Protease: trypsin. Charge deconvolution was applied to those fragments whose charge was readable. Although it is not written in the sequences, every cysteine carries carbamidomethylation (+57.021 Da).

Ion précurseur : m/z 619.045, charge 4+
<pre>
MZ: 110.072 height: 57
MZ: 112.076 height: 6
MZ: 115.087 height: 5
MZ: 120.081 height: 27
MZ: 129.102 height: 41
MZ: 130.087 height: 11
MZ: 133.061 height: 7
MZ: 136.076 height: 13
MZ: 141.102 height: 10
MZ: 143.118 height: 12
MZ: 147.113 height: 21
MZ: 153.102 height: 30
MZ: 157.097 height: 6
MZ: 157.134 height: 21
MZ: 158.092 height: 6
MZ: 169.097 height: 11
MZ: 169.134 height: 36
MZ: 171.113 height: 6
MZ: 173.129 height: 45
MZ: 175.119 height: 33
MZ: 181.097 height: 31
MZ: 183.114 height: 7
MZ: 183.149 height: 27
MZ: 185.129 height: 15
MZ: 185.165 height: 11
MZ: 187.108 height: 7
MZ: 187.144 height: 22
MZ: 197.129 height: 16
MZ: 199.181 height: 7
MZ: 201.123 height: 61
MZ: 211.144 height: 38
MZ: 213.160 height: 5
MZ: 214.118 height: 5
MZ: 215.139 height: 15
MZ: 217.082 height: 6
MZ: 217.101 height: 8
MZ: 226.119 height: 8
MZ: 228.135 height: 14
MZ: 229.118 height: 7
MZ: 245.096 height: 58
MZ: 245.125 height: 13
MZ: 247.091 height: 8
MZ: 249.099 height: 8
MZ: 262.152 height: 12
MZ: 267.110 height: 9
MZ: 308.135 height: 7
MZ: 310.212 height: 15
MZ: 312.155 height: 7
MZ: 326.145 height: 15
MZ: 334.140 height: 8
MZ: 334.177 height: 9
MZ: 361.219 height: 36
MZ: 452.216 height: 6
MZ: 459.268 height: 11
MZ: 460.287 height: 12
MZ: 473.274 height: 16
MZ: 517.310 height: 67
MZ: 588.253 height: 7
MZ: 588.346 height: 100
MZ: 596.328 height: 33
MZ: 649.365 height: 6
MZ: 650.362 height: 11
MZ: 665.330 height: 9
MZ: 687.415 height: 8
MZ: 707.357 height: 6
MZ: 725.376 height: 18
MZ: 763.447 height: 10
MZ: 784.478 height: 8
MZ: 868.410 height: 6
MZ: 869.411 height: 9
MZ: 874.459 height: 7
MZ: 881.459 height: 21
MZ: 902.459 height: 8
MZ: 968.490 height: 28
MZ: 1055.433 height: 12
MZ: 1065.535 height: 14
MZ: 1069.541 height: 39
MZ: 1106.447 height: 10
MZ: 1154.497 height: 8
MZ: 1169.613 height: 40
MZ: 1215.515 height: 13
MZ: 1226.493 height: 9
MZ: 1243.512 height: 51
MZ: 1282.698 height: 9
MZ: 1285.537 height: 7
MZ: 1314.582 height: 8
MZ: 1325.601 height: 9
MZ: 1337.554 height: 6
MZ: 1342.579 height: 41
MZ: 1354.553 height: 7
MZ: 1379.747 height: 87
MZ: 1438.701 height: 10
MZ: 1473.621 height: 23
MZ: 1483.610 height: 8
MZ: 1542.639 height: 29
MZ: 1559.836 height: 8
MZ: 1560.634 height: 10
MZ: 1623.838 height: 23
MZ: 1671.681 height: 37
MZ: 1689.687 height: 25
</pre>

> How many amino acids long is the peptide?
The peptide is 22 residues long.

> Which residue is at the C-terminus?
That is arginine (R).

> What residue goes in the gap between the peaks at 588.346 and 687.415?
A residue mass of 99.068, that of valine (V), matches the observed gap of 99.069.

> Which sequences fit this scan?
TSHFDNFQEHVMSEPVAGVVSR (confident)

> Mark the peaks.
- Imm-H, 110.072
- Imm-F, 120.081
- y1-NH3, 158.092
- y1, 175.119
- internal-VAG, 228.135
- y2-NH3, 245.125
- y2, 262.152
- b3-H2O, 308.135
- b3, 326.145
- y3, 361.219
- y4, 460.287
- y5, 517.310
- y6, 588.346
- y7, 687.415
- b9, 1106.447
- a10, 1215.515
- b10-NH3, 1226.493
- b10, 1243.512
- a11, 1314.582
- b11, 1342.579
- b12, 1473.621
- b13-H2O, 1542.639
- b14-H2O, 1671.681
- b14, 1689.687

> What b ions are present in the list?
b3, b9, b10, b11, b12 and b14.

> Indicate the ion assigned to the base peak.
The peak at m/z 588.346 is assigned to y6, which represents the last 6 residues (AGVVSR), charge 1+.

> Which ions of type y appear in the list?
y1, y2, y3, y4, y5, y6 and y7.

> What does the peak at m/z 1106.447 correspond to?
Peak at m/z 1106.447, assigned b9: the first 9 residues (TSHFDNFQE), charge 1+.